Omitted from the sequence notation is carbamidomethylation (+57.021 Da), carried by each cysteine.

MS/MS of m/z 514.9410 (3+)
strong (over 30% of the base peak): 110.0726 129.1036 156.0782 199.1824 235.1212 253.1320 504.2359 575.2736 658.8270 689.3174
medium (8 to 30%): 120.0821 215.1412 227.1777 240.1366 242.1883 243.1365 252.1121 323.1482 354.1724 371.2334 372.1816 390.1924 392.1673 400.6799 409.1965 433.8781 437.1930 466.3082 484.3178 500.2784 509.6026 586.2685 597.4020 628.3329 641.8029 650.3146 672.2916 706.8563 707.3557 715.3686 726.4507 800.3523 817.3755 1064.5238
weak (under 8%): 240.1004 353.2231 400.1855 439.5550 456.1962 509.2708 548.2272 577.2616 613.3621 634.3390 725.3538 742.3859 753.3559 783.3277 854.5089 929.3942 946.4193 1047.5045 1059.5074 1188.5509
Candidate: LLKELEQNANHPH
Confidence: 99%
Chemical formula: C67H107N21O21
Precursor error: +4.0 ppm
Bonds covered: 12 of 12
Source protein: BAG family molecular chaperone regulator 5 (BAG5, Q9UL15)
Species: Homo sapiens
Measured neutral mass: 1541.801 Da
Order not shown by the fragments: none
Assigned peaks: 110.0726 (H immonium), 156.0782 (y1), 199.1824 (a2), 215.1412 (int. EL-CO), 227.1777 (b2), 235.1212 (y2-H2O), 242.1883 (int. LK), 243.1365 (int. EL), 252.1121 (int. NH), 253.1320 (y2), 323.1482 (int. ANH), 353.2231 (int. LKE-H2O), 371.2334 (int. LKE), 372.1816 (y3-H2O), 390.1924 (y3), 400.6799 (y7-NH3^2), 409.1965 (y7^2), 437.1930 (int. NANH), 439.5550 (y11^3), 466.3082 (b4-H2O), 484.3178 (b4), 500.2784 (int. KELE), 504.2359 (y4), 509.2708 (prec-NH3^3), 509.6026 (prec-NH3^3 isotope), 575.2736 (y5), 586.2685 (y10-NH3^2), 597.4020 (b5), 650.3146 (y11-NH3^2), 658.8270 (y11^2), 672.2916 (y6-NH3), 689.3174 (y6), 706.8563 (y12-NH3^2), 707.3557 (y12-NH3^2 isotope), 715.3686 (y12^2), 726.4507 (b6), 800.3523 (y7-NH3), 817.3755 (y7), 854.5089 (b7), 929.3942 (y8-NH3), 946.4193 (y8), 1059.5074 (y9), 1188.5509 (y10)

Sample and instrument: The sample was obtained from Homo sapiens. Fragmentation type: HCD.